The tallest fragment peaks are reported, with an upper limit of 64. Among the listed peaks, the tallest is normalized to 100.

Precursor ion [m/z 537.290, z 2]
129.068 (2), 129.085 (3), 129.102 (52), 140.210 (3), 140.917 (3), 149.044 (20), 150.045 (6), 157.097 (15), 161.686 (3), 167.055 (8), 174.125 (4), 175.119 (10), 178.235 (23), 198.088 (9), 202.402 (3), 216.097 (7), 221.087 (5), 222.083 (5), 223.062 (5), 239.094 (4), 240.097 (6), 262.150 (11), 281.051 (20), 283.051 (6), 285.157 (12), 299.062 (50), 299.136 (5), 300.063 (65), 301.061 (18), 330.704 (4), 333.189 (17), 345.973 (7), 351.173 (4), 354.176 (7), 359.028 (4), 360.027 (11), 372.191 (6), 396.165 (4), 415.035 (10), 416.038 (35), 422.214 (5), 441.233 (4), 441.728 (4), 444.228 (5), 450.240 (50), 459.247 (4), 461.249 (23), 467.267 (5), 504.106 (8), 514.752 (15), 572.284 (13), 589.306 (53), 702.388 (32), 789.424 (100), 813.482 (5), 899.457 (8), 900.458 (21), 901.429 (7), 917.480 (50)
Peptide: GVQSLQQASR
Match probability: 99%
Calculated mass: 1072.5625 Da
Intensity explained: 56%
Bonds covered: 8 of 9
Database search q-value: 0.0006
Protein: Uncharacterized protein (I4F81_004513, A0ACC3BWT6)
Position in protein: 208-217
Measured neutral mass: 1072.565 Da
Fragment ions: [(175.12, "y(1)"), (262.15, "y(2)"), (333.19, "y(3)"), (461.25, "y(4)"), (589.31, "y(5)"), (702.39, "y(6)"), (789.42, "y(7)"), (917.48, "y(8)"), (459.25, "y(8)^2"), (157.10, "b(2)"), (285.16, "b(3)"), (372.19, "b(4)"), (899.46, "b(9)"), (444.23, "y(4)-NH3"), (572.28, "y(5)-NH3"), (900.46, "y(8)-NH3"), (450.24, "y(8)-H2O^2"), (354.18, "b(4)-H2O"), (467.27, "b(5)-H2O"), (129.10, "a(2)"), (198.09, "internal QS-H2O"), (216.10, "internal QS")]

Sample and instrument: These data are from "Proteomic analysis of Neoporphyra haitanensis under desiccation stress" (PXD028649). Source organism: Pyropia haitanensis. Experimental condition: material: thalli; treatment: desiccation to 5% relative water content. The proteins underwent trypsin digestion. Measured on Orbitrap Fusion Lumos (HCD).